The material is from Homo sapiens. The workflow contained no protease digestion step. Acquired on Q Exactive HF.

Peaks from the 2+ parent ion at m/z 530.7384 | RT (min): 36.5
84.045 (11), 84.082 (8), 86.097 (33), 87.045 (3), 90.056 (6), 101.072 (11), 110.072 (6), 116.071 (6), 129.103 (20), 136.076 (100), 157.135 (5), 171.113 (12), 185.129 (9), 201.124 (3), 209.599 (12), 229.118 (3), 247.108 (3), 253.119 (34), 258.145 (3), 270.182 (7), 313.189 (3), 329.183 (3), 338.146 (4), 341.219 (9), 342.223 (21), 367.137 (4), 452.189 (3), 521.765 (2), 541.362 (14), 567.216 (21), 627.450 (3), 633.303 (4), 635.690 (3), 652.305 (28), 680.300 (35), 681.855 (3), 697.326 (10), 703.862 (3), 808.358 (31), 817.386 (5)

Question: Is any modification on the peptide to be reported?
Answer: No, none.

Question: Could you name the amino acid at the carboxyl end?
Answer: It is alanine (A).

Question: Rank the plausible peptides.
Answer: AEHNDLQYA (confidence 99%)

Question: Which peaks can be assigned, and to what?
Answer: 84.045 [imm(E-H2O)], 86.097 [imm(L/I)], 90.056 [y1], 101.072 [imm(Q)], 110.072 [imm(H)], 136.076 [imm(Y)], 201.124 [internal-DL-CO], 229.118 [internal-DL], 253.119 [y2], 338.146 [b3], 367.137 [internal-HND], 452.189 [b4], 567.216 [b5], 652.305 [a6], 680.300 [b6], 808.358 [b7]

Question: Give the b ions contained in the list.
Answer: b3, b4, b5, b6 and b7.